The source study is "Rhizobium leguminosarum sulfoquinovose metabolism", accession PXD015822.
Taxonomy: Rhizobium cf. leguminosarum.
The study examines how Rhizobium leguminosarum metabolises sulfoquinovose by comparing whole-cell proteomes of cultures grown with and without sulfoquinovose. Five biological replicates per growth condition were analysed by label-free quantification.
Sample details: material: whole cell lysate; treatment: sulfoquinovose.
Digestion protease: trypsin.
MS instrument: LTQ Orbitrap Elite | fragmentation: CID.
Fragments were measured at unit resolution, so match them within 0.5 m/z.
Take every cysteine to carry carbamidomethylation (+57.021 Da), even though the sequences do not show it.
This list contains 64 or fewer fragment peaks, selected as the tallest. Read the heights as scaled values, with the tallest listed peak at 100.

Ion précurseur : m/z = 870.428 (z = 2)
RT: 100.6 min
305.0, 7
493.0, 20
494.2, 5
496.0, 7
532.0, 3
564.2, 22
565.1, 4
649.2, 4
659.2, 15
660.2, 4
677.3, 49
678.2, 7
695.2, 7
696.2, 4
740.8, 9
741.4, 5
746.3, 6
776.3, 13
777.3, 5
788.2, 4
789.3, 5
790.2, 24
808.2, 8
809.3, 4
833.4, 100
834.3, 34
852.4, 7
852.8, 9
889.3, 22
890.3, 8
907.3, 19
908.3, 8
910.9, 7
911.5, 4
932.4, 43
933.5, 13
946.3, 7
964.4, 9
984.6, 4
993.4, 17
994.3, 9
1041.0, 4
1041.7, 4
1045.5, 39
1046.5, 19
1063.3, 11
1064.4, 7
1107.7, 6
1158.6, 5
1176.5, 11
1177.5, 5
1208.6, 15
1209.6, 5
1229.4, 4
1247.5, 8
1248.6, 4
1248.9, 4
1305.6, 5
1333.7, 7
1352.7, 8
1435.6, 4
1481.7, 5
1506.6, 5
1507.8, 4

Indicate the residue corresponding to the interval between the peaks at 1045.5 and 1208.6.
Gap 163.1: tyrosine (Y), residue mass 163.1.

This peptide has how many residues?
17 residues.

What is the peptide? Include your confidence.
EEEGSYLVGVLAGMASK
Chance of being right: 99%

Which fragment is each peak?
y3 = 305.0, y5 = 493.0, y6 = 564.2, y7 = 677.3, y8 = 776.3, y9 = 833.4, y10 = 932.4, y11 = 1045.5, y12 = 1208.6, y14 = 1352.7, y15 = 1481.7, y15++ = 741.4, b5 = 532.0, b6 = 695.2, b7 = 808.2, b8 = 907.3, b9 = 964.4, b10 = 1063.3, b11 = 1176.5, b12 = 1247.5, b14 = 1435.6, b15 = 1506.6, y7-H2O = 659.2, b7-H2O = 790.2, b8-H2O = 889.3, b9-H2O = 946.3, b11-H2O = 1158.6, b12-H2O = 1229.4, y5 M+1 = 494.2, y6 M+1 = 565.1, y7 M+1 = 678.2, b6 M+1 = 696.2, y8 M+1 = 777.3, b7 M+1 = 809.3, y9 M+1 = 834.3, b8-H2O M+1 = 890.3, b8 M+1 = 908.3, y10 M+1 = 933.5, y11 M+1 = 1046.5, b10 M+1 = 1064.4, b11 M+1 = 1177.5, y12 M+1 = 1209.6, b12 M+1 = 1248.6, b15 M+1 = 1507.8

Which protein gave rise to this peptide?
BMP family ABC transporter substrate-binding protein (B5P46_32420, A0A4V1NZD1, Rhizobium leguminosarum), residues 126 to 142; number of other genes with the same peptide: 13.

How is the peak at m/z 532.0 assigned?
That's b5 at m/z 532.0, in other words the first 5 residues (EEEGS), charge 1+.

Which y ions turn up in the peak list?
y3, y5, y6, y7, y8, y9, y10, y11, y12, y14 and y15.